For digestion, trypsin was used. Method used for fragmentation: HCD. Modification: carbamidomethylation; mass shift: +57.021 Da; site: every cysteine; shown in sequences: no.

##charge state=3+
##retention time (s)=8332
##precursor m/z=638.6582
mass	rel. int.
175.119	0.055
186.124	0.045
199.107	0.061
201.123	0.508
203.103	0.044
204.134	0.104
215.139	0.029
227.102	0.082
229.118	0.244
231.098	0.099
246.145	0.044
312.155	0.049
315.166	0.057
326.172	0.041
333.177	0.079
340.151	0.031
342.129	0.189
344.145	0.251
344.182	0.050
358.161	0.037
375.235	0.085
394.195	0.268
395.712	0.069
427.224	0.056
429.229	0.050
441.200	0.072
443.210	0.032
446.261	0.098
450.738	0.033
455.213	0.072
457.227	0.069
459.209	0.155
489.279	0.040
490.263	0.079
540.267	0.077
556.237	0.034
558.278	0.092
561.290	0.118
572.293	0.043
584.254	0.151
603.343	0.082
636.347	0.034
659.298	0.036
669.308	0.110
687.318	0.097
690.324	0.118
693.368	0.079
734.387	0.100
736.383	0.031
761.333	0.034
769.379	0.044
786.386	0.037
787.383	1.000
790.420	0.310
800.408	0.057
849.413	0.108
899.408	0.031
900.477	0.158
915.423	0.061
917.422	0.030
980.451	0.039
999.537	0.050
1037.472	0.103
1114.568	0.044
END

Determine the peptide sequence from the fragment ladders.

For precursor m/z 638.6582 and charge 3+: neutral mass 1912.953 Da.

y-ion series, C-terminus onward, starting at 19.018 (water plus a proton):
y2 204.134: +185.116 = tentatively G + K, order unknown
y3 333.177: +129.043 = E
y4 446.261: +113.084 = L/I
y5 561.290: +115.029 = D
y6 690.324: +129.034 = E
y7 787.383: +97.059 = P
y8 900.477: +113.094 = L/I
y9 999.537: +99.060 = V
y10 1114.568: +115.031 = D
Last y -> MH+ (whole peptide): 799.39 = an open gap

Starting from a proton (1.007), the b series reads from the N-terminus:
b2 229.118: +228.111 = tentatively D + L/I, or E + V, or M + P, order unknown
b3 344.145: +115.027 = D
b4 457.227: +113.082 = L/I
b5 558.278: +101.051 = T
b6 687.318: +129.040 = E
b7 800.408: +113.090 = L/I
b8 915.423: +115.015 = D

That gives [gap 228.111]DLTELDVLPEDLE[gap 185.116]; these steps do not settle the rest. Leu and Ile weigh the same, so both are written L.

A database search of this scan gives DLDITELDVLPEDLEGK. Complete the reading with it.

The gap of 228.111 is DL, calculated 228.111.
The gap of 185.116 is GK, calculated 185.116.
Its calculated mass is 1912.952 Da, and the precursor gives 1912.953.

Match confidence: near certain
Marked peaks:
mz,ion
186.124,y2-H2O
199.107,internal-PE-CO
201.123,a2
203.103,internal-TE-CO
204.134,y2
215.139,internal-IT
227.102,internal-PE
229.118,b2
231.098,internal-TE
315.166,y3-H2O
326.172,internal-ITE-H2O
333.177,y3
340.151,internal-ELD-H2O
342.129,internal-PED
344.145,b3
344.182,internal-ITE
358.161,internal-ELD
394.195,y7^2+
429.229,y4-NH3
446.261,y4
450.738,y8^2+
455.213,internal-LPED
457.227,b4
459.209,internal-DITE
540.267,b5-H2O
558.278,b5
561.290,y5
584.254,internal-PEDLE
669.308,b6-H2O
687.318,b6
690.324,y6
769.379,y7-H2O
787.383,y7
800.408,b7
900.477,y8
915.423,b8
999.537,y9
1114.568,y10
Further peaks fit a co-eluting peptide: FGLPEVSLGLIPGFGGTVR (3+, m/z 639.36): y1 175.119, y3 375.235, y5 489.279, y6 636.347, y7 693.368, y8 790.420